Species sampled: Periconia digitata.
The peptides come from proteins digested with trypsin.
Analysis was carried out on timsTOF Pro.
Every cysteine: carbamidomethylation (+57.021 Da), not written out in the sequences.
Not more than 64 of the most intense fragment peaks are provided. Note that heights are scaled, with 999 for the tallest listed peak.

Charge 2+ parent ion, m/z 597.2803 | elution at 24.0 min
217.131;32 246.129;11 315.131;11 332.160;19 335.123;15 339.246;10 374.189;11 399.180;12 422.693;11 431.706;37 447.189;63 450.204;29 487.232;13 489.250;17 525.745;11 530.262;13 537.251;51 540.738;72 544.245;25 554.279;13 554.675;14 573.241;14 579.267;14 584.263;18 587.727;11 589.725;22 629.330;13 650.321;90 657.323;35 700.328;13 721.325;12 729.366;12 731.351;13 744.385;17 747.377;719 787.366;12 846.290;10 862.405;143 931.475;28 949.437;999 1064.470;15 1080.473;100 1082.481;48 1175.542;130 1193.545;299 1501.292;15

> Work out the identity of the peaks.
y4 450.204; y5 +S 537.251; y6 +I 650.321; y7 +P 747.377; y7²⁺ 374.189; y8 +D 862.405; y8²⁺ 431.706; y9 +S 949.437; y10 +M 1080.473; y10²⁺ 540.738; b3 +IMS 332.160; b4 +D 447.189; b5 +P 544.245; b6 +I 657.323; y7-H2O 729.366; y8-H2O²⁺ 422.693; a6 629.330

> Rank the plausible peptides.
{"IMSDPISGMSR": 0.99}

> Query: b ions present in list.
b3, b4, b5 and b6.

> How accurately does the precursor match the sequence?
m/z (calc) = 597.2863; error = -10.0 ppm.

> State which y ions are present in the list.
y4, y5, y6, y7, y8, y9 and y10.